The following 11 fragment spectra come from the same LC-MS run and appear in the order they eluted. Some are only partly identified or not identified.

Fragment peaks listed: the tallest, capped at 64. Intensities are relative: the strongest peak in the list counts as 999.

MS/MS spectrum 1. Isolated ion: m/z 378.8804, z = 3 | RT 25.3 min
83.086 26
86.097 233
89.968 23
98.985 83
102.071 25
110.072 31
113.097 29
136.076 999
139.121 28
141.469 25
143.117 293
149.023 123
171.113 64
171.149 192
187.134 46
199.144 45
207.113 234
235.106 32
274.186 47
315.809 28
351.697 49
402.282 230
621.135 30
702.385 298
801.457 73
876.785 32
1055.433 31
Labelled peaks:
- 402.28: y(3)
- 702.39: y(6)
- 351.70: y(6)^2
- 801.46: y(7)
- 235.11: b(2)
- 207.11: a(2)
- 143.12: int AV-CO
- 171.11: int AV
- 171.15: int VV-CO
- 199.14: int VV
- 136.08: imm Y
Putative peptide: YAVVANDVRK (fairly high, 90%)
Modified residues: none
Calculated mass: 1133.6193 Da
Precursor error: +0.1 ppm

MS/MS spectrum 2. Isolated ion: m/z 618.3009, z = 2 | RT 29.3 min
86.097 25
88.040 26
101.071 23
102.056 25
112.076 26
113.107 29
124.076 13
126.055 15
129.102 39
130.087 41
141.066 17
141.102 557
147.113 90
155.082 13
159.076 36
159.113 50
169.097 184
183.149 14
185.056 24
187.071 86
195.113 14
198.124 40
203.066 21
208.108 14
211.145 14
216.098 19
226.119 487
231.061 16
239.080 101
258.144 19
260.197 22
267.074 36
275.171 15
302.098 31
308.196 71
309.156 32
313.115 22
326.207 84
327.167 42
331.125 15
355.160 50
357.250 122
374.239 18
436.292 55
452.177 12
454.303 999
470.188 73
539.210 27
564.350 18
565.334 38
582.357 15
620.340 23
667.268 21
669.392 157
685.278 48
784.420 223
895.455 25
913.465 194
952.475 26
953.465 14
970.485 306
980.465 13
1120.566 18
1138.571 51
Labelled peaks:
- 147.11: y(1)
- 275.17: y(2)
- 374.24: y(3)
- 620.34: y(5)
- 1120.57: y(10)
- 231.06: b(2)
- 129.10: y(1)-H2O
- 130.09: y(1)-NH3
- 258.14: y(2)-NH3
- 88.04: a(1)
- 203.07: a(2)
- 86.10: imm L/I
- 101.07: imm Q
Putative peptide: DDGNTIM[+15.9949]VVQK (fairly high, 90%)
Modified residues: oxidation on M7
Calculated mass: 1234.5864 Da
Precursor error: +0.7 ppm

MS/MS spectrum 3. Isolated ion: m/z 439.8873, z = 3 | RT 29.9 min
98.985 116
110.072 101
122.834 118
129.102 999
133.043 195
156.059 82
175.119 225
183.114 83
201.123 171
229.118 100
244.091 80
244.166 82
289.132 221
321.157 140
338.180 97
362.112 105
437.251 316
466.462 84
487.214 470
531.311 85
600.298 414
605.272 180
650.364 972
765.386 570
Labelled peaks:
- 244.17: y(2)
- 605.27: y(5)
- 487.21: b(4)
- 600.30: b(5)
- 133.04: imm C(cam)
Putative peptide: KNEDILSNC[+57.0215]KP (fairly high, 90%)
Modified residues: carbamidomethylation on C9
Calculated mass: 1316.6395 Da
Precursor error: +0.5 ppm

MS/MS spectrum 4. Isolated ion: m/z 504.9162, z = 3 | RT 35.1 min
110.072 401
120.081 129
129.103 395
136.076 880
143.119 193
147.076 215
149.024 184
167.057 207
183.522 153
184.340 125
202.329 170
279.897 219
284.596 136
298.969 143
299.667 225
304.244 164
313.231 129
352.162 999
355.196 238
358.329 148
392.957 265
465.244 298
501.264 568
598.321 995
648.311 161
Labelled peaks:
- 147.08: y(1)
- 501.26: y(4)
- 598.32: y(5)
- 299.67: y(5)^2
- 352.16: b(3)
- 465.24: b(4)
- 355.20: int PEK
- 110.07: imm H
- 136.08: imm Y
Putative peptide: DVHIEGYTPPEKQ (fairly high, 90%)
Modified residues: none
Calculated mass: 1511.7256 Da
Precursor error: +0.8 ppm

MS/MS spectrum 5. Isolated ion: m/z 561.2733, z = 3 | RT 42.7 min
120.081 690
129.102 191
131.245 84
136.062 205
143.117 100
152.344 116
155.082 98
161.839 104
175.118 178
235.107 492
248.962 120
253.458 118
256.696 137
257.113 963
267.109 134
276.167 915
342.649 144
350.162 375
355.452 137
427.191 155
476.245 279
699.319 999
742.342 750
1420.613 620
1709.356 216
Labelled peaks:
- 175.12: y(1)
- 276.17: y(2)
- 476.25: y(4)
- 742.34: y(6)
- 699.32: b(5)
- 350.16: b(5)^2
- 427.19: y(7)-NH3^2
- 267.11: int EH
- 120.08: imm F
Putative peptide: RFEEHLQHEAETR (fairly high, 90%)
Modified residues: none
Calculated mass: 1680.7968 Da
Precursor error: +0.7 ppm

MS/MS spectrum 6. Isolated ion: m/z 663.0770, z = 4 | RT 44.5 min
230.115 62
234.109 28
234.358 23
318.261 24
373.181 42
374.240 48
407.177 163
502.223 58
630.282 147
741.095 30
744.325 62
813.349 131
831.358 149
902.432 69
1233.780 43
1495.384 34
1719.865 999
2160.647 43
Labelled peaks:
- 374.24: y(4)
- 1719.87: y(17)
- 373.18: b(3)
- 502.22: b(4)
- 630.28: b(5)
- 744.33: b(6)
- 831.36: b(7)
- 813.35: b(7)-H2O
- 407.18: b(7)-H2O^2
Putative peptide: RTDEQNSVPALGRGDNAETYTGGLK (fairly high, 90%)
Modified residues: none
Calculated mass: 2648.2790 Da
Precursor error: -0.1 ppm

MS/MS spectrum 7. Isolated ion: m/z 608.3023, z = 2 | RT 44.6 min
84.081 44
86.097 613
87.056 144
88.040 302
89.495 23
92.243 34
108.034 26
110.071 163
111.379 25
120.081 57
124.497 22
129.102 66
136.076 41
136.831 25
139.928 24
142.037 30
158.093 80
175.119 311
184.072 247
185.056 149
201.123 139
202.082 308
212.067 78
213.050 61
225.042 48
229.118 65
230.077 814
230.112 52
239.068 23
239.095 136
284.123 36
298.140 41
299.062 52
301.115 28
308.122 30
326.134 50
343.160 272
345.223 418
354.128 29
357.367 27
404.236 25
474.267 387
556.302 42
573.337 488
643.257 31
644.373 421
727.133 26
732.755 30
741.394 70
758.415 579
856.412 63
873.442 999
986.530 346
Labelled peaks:
- 175.12: y(1)
- 345.22: y(3)
- 474.27: y(4)
- 573.34: y(5)
- 644.37: y(6)
- 758.42: y(7)
- 873.44: y(8)
- 986.53: y(9)
- 230.08: b(2)
- 343.16: b(3)
- 158.09: y(1)-NH3
- 741.39: y(7)-NH3
- 856.41: y(8)-NH3
- 212.07: b(2)-H2O
- 213.05: b(2)-NH3
- 326.13: b(3)-NH3
- 87.06: a(1)
- 202.08: a(2)
- 201.12: int DL-CO
- 229.12: int DL
- 301.12: int DNA
- 86.10: imm L/I
- 88.04: imm D
Putative peptide: NDLDNAVEGLR (high, 99%)
Modified residues: none
Calculated mass: 1214.5891 Da
Precursor error: +0.8 ppm

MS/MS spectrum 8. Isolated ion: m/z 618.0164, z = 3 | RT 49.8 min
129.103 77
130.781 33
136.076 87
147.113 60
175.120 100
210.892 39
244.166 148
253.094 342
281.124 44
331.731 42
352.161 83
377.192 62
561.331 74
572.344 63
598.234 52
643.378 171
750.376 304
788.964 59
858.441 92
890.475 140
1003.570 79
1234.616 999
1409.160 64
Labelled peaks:
- 147.11: y(1)
- 244.17: y(2)
- 572.34: y(6)
- 643.38: y(7)
- 253.09: b(2)
- 352.16: b(3)
- 129.10: y(1)-H2O
- 136.08: imm Y
Putative peptide: DHVTKPVVGYIAGVTAPK (fairly high, 90%)
Modified residues: none
Calculated mass: 1851.0254 Da
Precursor error: +1.0 ppm

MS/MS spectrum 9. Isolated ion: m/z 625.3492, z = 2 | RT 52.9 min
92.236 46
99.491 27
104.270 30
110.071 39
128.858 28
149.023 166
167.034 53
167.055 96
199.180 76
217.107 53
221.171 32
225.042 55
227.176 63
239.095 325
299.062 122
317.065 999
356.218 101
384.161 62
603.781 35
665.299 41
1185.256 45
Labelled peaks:
- 384.16: y(3)
- 227.18: b(2)
- 356.22: b(3)
- 665.30: y(6)-NH3
- 199.18: a(2)
- 110.07: imm H
Putative peptide: LLEVINAINNH (fairly high, 90%)
Modified residues: none
Calculated mass: 1248.6826 Da
Precursor error: +1.0 ppm

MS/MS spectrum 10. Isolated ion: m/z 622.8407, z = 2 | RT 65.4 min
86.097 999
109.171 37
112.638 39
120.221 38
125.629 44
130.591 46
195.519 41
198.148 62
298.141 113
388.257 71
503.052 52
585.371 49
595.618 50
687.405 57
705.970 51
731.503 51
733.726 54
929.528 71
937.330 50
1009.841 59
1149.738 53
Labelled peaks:
- 388.26: y(4)
- 687.41: y(7)
- 929.53: y(9)
- 298.14: b(3)-H2O
- 86.10: imm L/I
Putative peptide: DSILEAIDAGIK (fairly high, 90%)
Modified residues: none
Calculated mass: 1243.6660 Da
Precursor error: +0.7 ppm

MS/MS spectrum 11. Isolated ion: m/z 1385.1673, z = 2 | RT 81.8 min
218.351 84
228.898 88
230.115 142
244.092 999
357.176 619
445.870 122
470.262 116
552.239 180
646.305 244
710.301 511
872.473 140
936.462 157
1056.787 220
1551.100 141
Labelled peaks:
- 552.24: y(4)
- 710.30: y(6)
- 936.46: y(8)
- 244.09: b(2)
- 357.18: b(3)
- 470.26: b(4)
- 646.31: y(6)-CH4SO
- 872.47: y(8)-CH4SO
Putative peptide: DQIIEAVSAMSVM[+15.9949]DVVELISAM[+15.9949]EEK (low, 45%) / DQIIEAVSAM[+15.9949]SVMDVVELISAM[+15.9949]EEK (low, 40%)
The site of the modification is ambiguous.

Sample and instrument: Runs appear to be phosphoproteomic analyses (HAMMOC phosphopeptide enrichment) of Klebsiella pneumoniae and a magA-related sample. The digesting enzyme was trypsin.